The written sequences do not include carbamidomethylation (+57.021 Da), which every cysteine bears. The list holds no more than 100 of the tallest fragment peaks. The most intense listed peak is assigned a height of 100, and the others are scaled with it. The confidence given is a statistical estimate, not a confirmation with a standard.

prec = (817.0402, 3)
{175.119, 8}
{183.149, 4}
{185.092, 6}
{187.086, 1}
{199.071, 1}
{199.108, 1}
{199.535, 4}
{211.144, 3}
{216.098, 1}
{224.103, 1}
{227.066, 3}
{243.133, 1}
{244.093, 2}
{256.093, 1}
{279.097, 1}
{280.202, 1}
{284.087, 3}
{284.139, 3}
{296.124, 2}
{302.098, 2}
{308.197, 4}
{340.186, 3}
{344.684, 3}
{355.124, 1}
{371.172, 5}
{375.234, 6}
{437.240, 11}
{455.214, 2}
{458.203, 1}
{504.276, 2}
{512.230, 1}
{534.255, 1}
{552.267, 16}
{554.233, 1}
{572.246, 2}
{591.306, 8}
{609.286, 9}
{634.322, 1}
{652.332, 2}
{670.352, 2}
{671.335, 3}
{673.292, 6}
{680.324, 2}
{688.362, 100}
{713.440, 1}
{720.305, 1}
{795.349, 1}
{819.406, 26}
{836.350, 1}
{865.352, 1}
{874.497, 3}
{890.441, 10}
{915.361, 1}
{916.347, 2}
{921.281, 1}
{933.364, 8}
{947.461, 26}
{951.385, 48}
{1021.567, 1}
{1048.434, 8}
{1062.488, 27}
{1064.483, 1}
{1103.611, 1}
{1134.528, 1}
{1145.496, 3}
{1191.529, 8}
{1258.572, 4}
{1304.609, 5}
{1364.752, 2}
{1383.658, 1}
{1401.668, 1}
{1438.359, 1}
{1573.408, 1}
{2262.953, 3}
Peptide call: SPWSNTYDPPLEDGAMPSESLR
Posterior probability: 99%
Chemical formula: C106H157N27O38S | Bond coverage: 19 of 21 | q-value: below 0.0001 | Protein: F-actin-capping protein subunit beta (A0A5K4F8V1) | Position in protein: 107-128 | Organism: Schistosoma mansoni
Identified fragments:
ion	m/z
y1	175.12
internal-PL-CO	183.15
b2	185.09
internal-PL	211.14
internal-NT	216.10
internal-LE	243.13
internal-DGA	244.09
internal-YD	279.10
internal-EDG-H2O	284.09
internal-PW	284.14
internal-EDG	302.10
internal-PPL	308.20
internal-PLE	340.19
y6++	344.68
b3	371.17
y3	375.23
internal-PPLE	437.24
internal-PLED	455.21
b4	458.20
y4	504.28
internal-PPLED	552.27
b5-H2O	554.23
b5	572.25
y5	591.31
internal-PPLEDG	609.29
y6-H2O	670.35
y6-NH3	671.34
b6	673.29
y6	688.36
y7	819.41
b7	836.35
y8	890.44
b8-H2O	933.36
y9	947.46
b8	951.39
b9	1048.43
y10	1062.49
b10	1145.50
y11	1191.53
b11	1258.57
y12	1304.61
y13-H2O	1383.66
y13	1401.67

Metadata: This one is from Schistosoma mansoni. Conditions of this sample: material: esophageal fragment; time: adult, 45 days after mouse infection. Enzyme: trypsin.